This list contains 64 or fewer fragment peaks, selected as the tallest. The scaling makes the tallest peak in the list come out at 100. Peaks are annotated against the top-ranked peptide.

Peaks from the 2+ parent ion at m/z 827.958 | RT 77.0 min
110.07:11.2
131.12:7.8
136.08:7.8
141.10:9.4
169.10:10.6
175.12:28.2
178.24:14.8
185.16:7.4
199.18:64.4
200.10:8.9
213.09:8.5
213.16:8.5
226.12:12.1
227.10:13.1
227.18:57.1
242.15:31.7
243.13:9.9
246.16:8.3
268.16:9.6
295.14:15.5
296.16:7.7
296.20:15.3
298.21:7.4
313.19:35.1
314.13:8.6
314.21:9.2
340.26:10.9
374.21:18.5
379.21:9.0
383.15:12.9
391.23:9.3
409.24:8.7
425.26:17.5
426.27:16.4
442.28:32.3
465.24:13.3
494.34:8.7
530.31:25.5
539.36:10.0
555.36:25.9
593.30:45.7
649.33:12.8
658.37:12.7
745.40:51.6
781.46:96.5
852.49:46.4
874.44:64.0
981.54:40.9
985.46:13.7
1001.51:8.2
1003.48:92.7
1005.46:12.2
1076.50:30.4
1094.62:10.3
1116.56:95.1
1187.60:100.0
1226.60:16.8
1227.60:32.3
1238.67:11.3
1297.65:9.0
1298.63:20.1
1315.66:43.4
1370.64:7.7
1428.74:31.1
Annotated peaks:
* 175.12 = y1
* 199.18 = a2
* 200.10 = QA internal
* 227.18 = b2
* 242.15 = LQ internal
* 243.13 = LE internal
* 246.16 = y2
* 313.19 = LQA internal
* 340.26 = b3
* 374.21 = y3
* 426.27 = ILQA internal
* 530.31 = y5
* 539.36 = b5
* 649.33 = y12-H2O 2+
* 658.37 = y6
* 745.40 = y7
* 874.44 = y8
* 985.46 = y9-H2O
* 1003.48 = y9
* 1116.56 = y10
* 1187.60 = y11
* 1297.65 = y12-H2O
* 1298.63 = y12-NH3
* 1315.66 = y12
* 1428.74 = y13
Peptide matches: {"LILQALEESQGVQAR": "99%"}
Theoretical neutral mass: 1653.9050 Da | Intensity explained: 56% | Cleavages seen: 12 of 14 | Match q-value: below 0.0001 | Order taken from the database: G11-V12
Likely interfering peptide: VDLHQPGEEAPAGSLEAPELPGLR (3+, m/z 828.09): y4 442.28, b4 465.24, y5 555.36, b5 593.30, y7 781.46, y8 852.49, y9 981.54, b9 1005.46, b10 1076.50, y10 1094.62, y12 1238.67

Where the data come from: The sample derives from Moorella thermoacetica ATCC 39073. Conditions of this sample: strain: ATCC 39073. Proteins were subjected to digestion with trypsin. Instrument and fragmentation method: Orbitrap Fusion Lumos, HCD.